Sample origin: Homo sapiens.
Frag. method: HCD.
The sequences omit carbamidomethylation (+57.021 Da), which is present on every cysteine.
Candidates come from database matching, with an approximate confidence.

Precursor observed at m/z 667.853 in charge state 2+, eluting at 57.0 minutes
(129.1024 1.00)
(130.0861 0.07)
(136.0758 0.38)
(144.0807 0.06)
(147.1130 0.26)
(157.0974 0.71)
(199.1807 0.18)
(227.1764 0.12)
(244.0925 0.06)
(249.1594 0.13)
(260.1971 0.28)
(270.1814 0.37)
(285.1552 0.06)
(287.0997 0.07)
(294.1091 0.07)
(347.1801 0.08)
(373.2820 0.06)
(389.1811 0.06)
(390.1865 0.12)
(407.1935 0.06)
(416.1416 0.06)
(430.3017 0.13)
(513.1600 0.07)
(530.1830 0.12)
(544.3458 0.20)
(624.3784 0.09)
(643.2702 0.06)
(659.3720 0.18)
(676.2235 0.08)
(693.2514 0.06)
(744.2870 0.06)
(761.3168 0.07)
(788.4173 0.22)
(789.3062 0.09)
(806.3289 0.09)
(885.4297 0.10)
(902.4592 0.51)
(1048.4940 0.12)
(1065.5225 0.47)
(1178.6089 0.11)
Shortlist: {"(+43.01)-IIYNEDNGIIK": 0.99}
Chemical formula: C59H95N15O20
Monoisotopic mass: 1333.6878 Da
Backbone bonds with an ion: 10 of 10
From protein: Large ribosomal subunit protein uL4 (RPL4, P36578)
Protein positions: 209-219
Residues whose order the peaks leave open: none
Ion assignments:
m/z 129.1024: a(1)
m/z 130.0861: y(1)-NH3
m/z 136.0758: immonium Y
m/z 147.1130: y(1)
m/z 157.0974: b(1)
m/z 199.1807: II-CO internal
m/z 227.1764: II internal
m/z 244.0925: NE internal
m/z 260.1971: y(2)
m/z 270.1814: b(2)
m/z 285.1552: NGI internal
m/z 287.0997: DNG internal
m/z 373.2820: y(3)
m/z 416.1416: EDNG internal
m/z 430.3017: y(4)
m/z 544.3458: y(5)
m/z 659.3720: y(6)
m/z 788.4173: y(7)
m/z 885.4297: y(8)-NH3
m/z 902.4592: y(8)
m/z 1048.4940: y(9)-NH3
m/z 1065.5225: y(9)
m/z 1178.6089: y(10)